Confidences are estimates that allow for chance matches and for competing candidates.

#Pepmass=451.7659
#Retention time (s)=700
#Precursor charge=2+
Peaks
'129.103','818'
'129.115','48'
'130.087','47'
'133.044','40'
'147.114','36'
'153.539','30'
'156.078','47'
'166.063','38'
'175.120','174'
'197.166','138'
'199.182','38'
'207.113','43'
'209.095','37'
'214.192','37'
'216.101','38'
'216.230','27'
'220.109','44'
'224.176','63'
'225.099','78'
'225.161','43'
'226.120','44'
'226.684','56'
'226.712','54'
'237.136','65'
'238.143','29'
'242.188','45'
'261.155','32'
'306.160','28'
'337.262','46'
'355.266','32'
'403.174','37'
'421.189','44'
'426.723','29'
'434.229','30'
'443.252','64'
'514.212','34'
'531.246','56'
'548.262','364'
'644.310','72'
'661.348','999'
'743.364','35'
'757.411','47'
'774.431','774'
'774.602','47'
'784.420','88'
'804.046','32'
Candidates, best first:
* KLINQMR (very high)
Explained intensity: 55%
Protein match: WD repeat-containing protein 36 (WDR36, Q8NI36)
Residues: 267-273
Observed mass: 901.517 Da
Assignments:
* 661.348 = y5
* 774.431 = y6
* 548.262 = y4
* 175.120 = y1
* 443.252 = precursor-NH3++
* 224.176 = b2-H2O
* 129.115 = Imm-R
* 757.411 = y6-NH3
* 337.262 = b3-H2O
* 242.188 = b2
* 225.161 = b2-NH3
* 214.192 = a2
* 355.266 = b3
* 306.160 = y2

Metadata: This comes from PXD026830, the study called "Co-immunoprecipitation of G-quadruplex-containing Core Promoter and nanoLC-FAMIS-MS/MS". organism=Homo sapiens. Recorded for this sample: strain: HEK293T; material: nuclear extract; extract: pull-down with biotinylated G4-containing core promoter DNA; treatment: vehicle (DMSO). Digested with trypsin. Spectra were acquired by HCD fragmentation; the instrument was Orbitrap Exploris 480.